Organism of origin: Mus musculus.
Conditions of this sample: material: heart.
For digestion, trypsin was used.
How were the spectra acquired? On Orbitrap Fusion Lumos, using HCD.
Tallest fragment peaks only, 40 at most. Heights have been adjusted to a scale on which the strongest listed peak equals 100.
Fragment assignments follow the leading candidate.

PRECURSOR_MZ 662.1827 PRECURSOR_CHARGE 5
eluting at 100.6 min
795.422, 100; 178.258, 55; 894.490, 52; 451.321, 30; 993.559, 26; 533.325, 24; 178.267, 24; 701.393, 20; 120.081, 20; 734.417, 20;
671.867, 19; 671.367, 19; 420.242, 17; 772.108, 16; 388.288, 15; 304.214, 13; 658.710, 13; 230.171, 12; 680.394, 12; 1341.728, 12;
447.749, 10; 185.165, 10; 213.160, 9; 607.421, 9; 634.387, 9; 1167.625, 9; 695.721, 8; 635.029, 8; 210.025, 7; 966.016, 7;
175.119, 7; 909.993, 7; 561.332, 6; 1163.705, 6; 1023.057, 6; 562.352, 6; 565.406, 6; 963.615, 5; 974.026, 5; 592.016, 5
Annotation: [(175.119, "y(1)"), (607.421, "y(2)"), (304.214, "y(2)++"), (1341.728, "y(8)"), (671.367, "y(8)++"), (592.016, "y(9)+++"), (635.029, "y(10)+++"), (658.710, "y(11)+++"), (701.393, "y(12)+++"), (734.417, "y(13)+++"), (772.108, "y(14)+++"), (420.242, "b(1)"), (533.325, "b(2)"), (680.394, "b(3)"), (795.422, "b(4)"), (894.490, "b(5)"), (993.559, "b(6)"), (185.165, "internal VI-CO"), (213.160, "internal VI"), (562.352, "internal EK(tmtpro)"), (120.081, "imm. F"), (671.867, "y(8)++ 13C")]
Assignment: (tmtpro)-DLFDVVIVQAEK(tmtpro)PNFFNDK(tmtpro)R
Est. probability: 99%
Also possible: n/a
Modified residues: a TMTpro tag on the N-terminus, a TMTpro tag on K12 and a TMTpro tag on K19 | Chemical formula: C134[13C]21H243N31[15N]6O41 | Mass error: +5.4 ppm | Intensity explained: 66% | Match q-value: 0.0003 | Precursor neutral mass: 3305.877 Da